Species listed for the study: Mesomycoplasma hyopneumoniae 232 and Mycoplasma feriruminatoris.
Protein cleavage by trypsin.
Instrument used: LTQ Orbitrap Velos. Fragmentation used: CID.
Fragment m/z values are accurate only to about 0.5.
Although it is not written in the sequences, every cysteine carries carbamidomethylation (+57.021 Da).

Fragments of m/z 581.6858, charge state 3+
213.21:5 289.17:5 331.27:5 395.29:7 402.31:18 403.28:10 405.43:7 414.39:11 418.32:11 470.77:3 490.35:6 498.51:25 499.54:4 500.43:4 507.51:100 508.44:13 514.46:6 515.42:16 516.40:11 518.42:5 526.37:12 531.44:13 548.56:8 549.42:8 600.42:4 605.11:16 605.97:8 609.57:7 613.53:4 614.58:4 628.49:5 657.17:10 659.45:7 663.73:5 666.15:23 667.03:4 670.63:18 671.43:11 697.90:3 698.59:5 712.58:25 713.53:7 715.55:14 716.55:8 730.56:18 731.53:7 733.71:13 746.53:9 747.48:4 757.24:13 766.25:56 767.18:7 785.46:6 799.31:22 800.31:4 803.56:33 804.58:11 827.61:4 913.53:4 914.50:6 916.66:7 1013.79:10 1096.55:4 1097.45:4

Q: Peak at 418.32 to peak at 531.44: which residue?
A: The gap equals 113.12 and corresponds to leucine or isoleucine (L/I), which has a residue mass of 113.08.

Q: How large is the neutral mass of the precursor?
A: Computed: 1742.036 Da. Method: (m/z − 1.00728) × 3.

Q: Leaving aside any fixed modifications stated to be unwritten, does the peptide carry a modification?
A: No, nothing to report.

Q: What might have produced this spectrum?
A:
1. IVTVIGFPLGSQISAIK, 99%

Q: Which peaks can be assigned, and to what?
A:
* 331.27 = y3
* 418.32 = y4
* 531.44 = y5
* 659.45 = y6
* 746.53 = y7
* 803.56 = y8
* 402.31 = y8(2+)
* 916.66 = y9
* 1013.79 = y10
* 507.51 = y10(2+)
* 609.57 = y12(2+)
* 666.15 = y13(2+)
* 715.55 = y14(2+)
* 766.25 = y15(2+)
* 213.21 = b2
* 526.37 = b5
* 730.56 = b7
* 827.61 = b8
* 414.39 = b8(2+)
* 799.31 = b16(2+)
* 514.46 = y5-NH3
* 600.42 = y12-H2O(2+)
* 657.17 = y13-H2O(2+)
* 757.24 = y15-H2O(2+)
* 395.29 = b4-H2O
* 712.58 = b7-H2O
* 405.43 = b8-H2O(2+)
* 490.35 = b10-H2O(2+)
* 733.71 = b15-H2O(2+)
* 498.51 = y10-H2O(2+) or a5
* 713.53 = b7-H2O isotope
* 731.53 = b7 isotope
* 747.48 = y7 isotope
* 804.58 = y8 isotope

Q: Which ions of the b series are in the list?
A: b2, b5, b7, b8 and b16.

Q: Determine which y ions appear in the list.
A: y3, y4, y5, y6, y7, y8, y9, y10, y12, y13, y14 and y15.